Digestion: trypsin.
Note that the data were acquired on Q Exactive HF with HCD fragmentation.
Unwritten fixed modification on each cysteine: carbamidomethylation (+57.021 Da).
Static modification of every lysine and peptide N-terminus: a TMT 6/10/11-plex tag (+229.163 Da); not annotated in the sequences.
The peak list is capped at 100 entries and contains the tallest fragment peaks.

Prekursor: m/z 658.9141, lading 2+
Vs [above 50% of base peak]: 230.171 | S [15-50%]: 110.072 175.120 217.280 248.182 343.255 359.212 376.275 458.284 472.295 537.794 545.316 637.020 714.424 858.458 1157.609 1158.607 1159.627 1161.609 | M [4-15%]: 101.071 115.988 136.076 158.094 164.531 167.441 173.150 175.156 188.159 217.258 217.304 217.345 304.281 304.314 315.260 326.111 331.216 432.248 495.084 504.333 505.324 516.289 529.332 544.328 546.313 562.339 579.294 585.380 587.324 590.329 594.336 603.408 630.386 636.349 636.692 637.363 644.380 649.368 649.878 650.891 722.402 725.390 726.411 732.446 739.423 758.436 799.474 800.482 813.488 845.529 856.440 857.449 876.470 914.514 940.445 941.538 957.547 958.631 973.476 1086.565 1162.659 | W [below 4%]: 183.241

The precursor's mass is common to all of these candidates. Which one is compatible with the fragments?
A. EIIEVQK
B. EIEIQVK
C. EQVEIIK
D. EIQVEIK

EIIEVQK, labeled A.

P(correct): 0.99
Fragment annotation:
| m/z | ion |
|---|---|
| 376.28 | y(1) |
| 504.33 | y(2) |
| 603.41 | y(3) |
| 732.45 | y(4) |
| 845.53 | y(5) |
| 359.21 | b(1) |
| 472.30 | b(2) |
| 585.38 | b(3) |
| 714.42 | b(4) |
| 813.49 | b(5) |
| 941.54 | b(6) |
| 331.22 | a(1) |
| 101.07 | imm(Q) |
| 230.17 | tag ion |